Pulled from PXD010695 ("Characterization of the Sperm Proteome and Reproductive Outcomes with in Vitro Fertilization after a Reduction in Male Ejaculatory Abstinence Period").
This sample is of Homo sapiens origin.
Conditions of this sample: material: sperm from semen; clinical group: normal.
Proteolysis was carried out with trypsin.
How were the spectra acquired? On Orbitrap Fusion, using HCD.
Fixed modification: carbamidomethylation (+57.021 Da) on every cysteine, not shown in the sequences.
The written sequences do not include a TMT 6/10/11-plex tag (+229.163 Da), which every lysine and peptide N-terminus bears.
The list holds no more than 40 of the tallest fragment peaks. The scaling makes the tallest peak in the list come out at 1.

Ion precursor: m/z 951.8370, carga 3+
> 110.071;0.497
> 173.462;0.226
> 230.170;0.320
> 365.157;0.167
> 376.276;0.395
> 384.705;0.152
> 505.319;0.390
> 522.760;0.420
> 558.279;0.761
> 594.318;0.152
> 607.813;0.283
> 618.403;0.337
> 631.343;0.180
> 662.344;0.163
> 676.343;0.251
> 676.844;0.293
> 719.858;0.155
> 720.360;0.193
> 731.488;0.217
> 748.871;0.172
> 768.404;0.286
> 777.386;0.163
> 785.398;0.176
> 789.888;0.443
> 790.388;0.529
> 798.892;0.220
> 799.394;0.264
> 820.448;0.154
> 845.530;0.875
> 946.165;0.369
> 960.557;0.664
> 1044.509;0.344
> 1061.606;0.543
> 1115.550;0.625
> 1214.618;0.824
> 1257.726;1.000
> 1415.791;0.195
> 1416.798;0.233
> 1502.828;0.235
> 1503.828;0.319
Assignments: 376.276 y1 +K | 505.319 y2 +E | 618.403 y3 +L | 731.488 y4 +L | 845.530 y5 +N | 960.557 y6 +N(+0.98) | 1061.606 y7 +T | 1257.726 y9 +PV | 1415.791 y11 +GT | 1502.828 y12 +S | 820.448 y13²⁺ +H | 631.343 b3 +LCQ | 768.404 b4 +H | 384.705 b4²⁺ | 1044.509 b6 +FE | 522.760 b6²⁺ | 1115.550 b7 +A | 558.279 b7²⁺ | 1214.618 b8 +V | 607.813 b8²⁺ | 676.343 b9²⁺ +H | 719.858 b10²⁺ +S | 798.892 b12²⁺ +GT | 789.888 b12-H2O²⁺ | 946.165 precursor-NH3³⁺ | 110.071 imm(H) | 230.170 intact tag | 676.844 b9²⁺ iso1 | 720.360 b10²⁺ iso1 | 790.388 b12-H2O²⁺ iso1 | 799.394 b12²⁺ iso1 | 1416.798 y11 iso1 | 1503.828 y12 iso1
Proposed sequence: LCQHFEAVHSGTPVTN(+0.98)NLLEK, probability 95%
PTMs: deamidation on N16
Calculated monoisotopic mass: 2852.4897 Da
Precursor mass error: -0.2 ppm
Source protein: Sperm acrosome-associated protein 9 (SPACA9, Q96E40)
Residues: 79-99
Protein's organism: Homo sapiens
Neutral mass: 2852.489 Da